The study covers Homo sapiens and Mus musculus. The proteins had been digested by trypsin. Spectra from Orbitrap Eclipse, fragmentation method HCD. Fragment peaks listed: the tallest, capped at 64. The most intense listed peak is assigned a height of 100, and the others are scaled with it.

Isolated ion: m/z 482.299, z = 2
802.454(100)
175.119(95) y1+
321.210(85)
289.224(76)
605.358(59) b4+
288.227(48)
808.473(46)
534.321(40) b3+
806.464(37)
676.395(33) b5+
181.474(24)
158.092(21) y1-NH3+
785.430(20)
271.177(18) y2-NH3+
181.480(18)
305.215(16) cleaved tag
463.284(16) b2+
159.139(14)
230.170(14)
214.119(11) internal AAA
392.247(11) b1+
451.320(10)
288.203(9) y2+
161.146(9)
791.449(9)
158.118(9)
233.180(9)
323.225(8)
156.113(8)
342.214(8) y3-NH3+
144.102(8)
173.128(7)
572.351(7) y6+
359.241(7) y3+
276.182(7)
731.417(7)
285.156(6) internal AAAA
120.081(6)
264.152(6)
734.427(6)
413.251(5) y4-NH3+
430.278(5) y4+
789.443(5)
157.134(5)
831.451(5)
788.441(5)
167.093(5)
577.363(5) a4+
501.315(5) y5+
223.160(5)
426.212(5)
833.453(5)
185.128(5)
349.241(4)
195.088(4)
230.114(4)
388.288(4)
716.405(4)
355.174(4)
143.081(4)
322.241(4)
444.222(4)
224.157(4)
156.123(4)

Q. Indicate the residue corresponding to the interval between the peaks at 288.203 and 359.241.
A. Peak-to-peak difference 71.038; matches alanine (A), residue mass 71.037.

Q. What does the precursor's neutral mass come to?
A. Using (m/z − 1.00728) × 2, the mass is 962.583 Da.

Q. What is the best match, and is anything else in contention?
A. (tmtpro)-SAAAALR (confidence 99%)

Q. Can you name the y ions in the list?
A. y1, y2, y3, y4, y5 and y6.

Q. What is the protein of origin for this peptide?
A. Mitogen-activated protein kinase 7 (MAPK7, Q13164, Homo sapiens), residues 337 to 343 (not unique: other genes encoding it, 2).